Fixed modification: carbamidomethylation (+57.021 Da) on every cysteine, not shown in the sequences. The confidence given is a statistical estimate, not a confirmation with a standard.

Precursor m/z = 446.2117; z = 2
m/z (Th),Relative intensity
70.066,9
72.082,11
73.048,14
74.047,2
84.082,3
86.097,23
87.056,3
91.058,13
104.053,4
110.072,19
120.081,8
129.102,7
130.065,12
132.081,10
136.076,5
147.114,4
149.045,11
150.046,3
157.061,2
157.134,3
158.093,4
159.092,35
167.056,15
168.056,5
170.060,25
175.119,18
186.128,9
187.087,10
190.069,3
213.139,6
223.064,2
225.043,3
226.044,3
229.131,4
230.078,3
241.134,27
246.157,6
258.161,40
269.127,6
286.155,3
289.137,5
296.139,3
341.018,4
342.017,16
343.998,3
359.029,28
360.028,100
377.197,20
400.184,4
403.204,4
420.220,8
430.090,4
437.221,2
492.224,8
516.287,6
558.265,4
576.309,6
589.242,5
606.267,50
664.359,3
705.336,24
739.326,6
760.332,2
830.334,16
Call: WVNDMAR, probability 99%
Mods: none; Chemical formula: C38H58N12O11S; Monoisotopic mass: 890.4069 Da; Precursor mass error: +2.2 ppm; Share of listed intensity explained: 33%; Protein's organism: Sordaria macrospora; Precursor neutral mass: 890.409 Da; Order not shown by the fragments: none
Peaks accounted for:
175.12 → y1
246.16 → y2
377.20 → y3
492.22 → y4
606.27 → y5
705.34 → y6
286.16 → b2
158.09 → y1-NH3
229.13 → y2-NH3
589.24 → y5-NH3
258.16 → a2
72.08 → Imm-V
87.06 → Imm-N
104.05 → Imm-M
159.09 → Imm-W

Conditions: Sample species: Sordaria macrospora. Experimental condition: material: mycelium; medium: Sordaria Westergaard's medium with 50 nM biotin and 40 mg/L arginine; time: 4 days growth; treatment: biotin boost 10 µM, 30 min; extract: biotin affinity purification (Strep-Tactin). Protease for the digest: trypsin. Instrument for these spectra: Q Exactive HF. Fragments with a clear isotope pattern were recalculated as singly charged ions.